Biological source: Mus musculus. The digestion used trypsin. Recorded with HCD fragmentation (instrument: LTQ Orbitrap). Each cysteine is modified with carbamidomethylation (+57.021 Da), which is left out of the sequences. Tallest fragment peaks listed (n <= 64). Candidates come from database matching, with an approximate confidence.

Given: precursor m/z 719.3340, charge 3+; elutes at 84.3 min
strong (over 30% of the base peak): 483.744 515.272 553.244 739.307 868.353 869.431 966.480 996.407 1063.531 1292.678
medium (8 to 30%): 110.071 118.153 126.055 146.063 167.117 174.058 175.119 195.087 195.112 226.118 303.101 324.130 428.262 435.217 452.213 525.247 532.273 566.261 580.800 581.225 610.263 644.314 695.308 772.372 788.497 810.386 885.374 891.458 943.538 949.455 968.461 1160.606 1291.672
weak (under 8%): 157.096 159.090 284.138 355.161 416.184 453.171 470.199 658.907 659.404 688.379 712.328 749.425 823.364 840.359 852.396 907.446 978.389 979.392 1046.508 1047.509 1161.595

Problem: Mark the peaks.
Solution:
m/z 175.119: y1 +R
m/z 515.272: y4 +PWG
m/z 644.314: y5 +E
m/z 772.372: y6 +Q
m/z 869.431: y7 +P
m/z 435.217: y7^2
m/z 966.480: y8 +P
m/z 483.744: y8^2
m/z 1063.531: y9 +P
m/z 532.273: y9^2
m/z 580.800: y10^2 +P
m/z 174.058: b1 +[Acetyl]-M
m/z 303.101: b2 +E
m/z 416.184: b3 +L
m/z 553.244: b4 +H
m/z 610.263: b5 +G
m/z 739.307: b6 +E
m/z 868.353: b7 +E
m/z 996.407: b8 +Q
m/z 852.396: y7-17
m/z 949.455: y8-17
m/z 1046.508: y9-17
m/z 978.389: b8-18
m/z 979.392: b8-17
m/z 146.063: a1
m/z 525.247: a4
m/z 840.359: a7
m/z 167.117: PP-28 internal
m/z 195.087: HG internal
m/z 195.112: PP internal
m/z 226.118: QP internal
m/z 284.138: PW internal
m/z 324.130: HGE internal
m/z 355.161: EQP internal
m/z 452.213: EQPP internal
m/z 453.171: HGEE internal
m/z 110.071: imm(H)
m/z 159.090: imm(W)
m/z 1047.509: y9-17 M+1

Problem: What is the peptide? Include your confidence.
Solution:
  [Acetyl]-MELHGEEQPPPPQEPWGR 99%

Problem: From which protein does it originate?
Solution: E3 ubiquitin-protein ligase CHFR (Chfr, Q810L3), residues 1 to 18.

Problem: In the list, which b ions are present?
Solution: b1, b2, b3, b4, b5, b6, b7 and b8.